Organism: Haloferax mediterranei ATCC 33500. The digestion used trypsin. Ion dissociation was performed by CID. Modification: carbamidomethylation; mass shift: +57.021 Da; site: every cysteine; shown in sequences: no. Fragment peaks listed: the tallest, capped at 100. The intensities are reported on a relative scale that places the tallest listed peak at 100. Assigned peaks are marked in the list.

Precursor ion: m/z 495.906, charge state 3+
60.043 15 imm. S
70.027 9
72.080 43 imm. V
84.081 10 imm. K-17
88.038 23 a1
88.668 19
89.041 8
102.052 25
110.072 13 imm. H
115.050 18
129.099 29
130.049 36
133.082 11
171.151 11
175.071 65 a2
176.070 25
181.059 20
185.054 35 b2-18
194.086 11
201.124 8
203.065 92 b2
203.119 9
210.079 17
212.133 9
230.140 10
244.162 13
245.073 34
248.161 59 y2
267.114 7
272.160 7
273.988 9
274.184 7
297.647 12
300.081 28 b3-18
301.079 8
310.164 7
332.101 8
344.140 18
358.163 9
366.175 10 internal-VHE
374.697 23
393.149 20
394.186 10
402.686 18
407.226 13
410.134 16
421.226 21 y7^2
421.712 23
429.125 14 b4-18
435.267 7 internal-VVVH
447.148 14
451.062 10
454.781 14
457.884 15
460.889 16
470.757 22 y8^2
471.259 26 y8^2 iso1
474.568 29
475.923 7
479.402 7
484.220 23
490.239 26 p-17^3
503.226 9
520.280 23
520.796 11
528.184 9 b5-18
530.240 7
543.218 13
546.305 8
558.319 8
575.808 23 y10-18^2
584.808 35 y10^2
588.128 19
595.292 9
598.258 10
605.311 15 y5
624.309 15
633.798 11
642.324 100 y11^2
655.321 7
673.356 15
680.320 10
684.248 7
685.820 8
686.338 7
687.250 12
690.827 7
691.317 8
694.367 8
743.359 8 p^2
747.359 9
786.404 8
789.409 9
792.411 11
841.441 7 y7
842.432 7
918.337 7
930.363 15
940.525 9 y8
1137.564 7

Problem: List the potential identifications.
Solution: DSDEVVVHELDTK [99%]

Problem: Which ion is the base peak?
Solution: Ion y11^2 is the peak at m/z 642.324: the last 11 residues (DEVVVHELDTK), charge 2+.